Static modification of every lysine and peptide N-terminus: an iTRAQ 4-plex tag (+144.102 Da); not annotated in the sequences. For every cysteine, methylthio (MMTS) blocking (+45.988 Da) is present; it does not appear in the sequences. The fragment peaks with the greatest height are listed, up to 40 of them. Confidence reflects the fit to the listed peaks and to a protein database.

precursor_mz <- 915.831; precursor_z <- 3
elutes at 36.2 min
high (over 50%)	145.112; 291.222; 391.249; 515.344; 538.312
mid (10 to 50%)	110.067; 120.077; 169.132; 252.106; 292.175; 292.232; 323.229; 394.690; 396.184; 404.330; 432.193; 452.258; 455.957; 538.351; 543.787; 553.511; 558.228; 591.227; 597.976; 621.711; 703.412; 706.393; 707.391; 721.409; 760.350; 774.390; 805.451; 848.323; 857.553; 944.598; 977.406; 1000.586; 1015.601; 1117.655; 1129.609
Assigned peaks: 291.222 (y1+); 703.412 (y5+); 944.598 (y8+); 1015.601 (y9+); 292.175 (b1+); 391.249 (b2+); 538.312 (b3+); 706.393 (b5+); 515.344 (y3-NH3+); 558.228 (internal-PAM[+15.9949]QN); 145.112 (cleaved tag)
Ranking:
#1 FVFPAM[+15.9949]QNIHNAVTAAGLGNQIK [fairly confident, 90%]
Modified residues: oxidation on M6 | Calculated mass: 2744.4676 Da | Share of listed intensity explained: 40% | Protein: glucan endo-1,3-beta-D-glucosidase (COLO4_21320, A0A1R3IU39) | Residues: 112-134 | Order not fixed by the main ion series: P4-A5, M6-T14, A16-L18, G19-I22

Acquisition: Sample species: Corchorus olitorius. Proteins were subjected to digestion with trypsin. Analysis was carried out on TripleTOF 6600.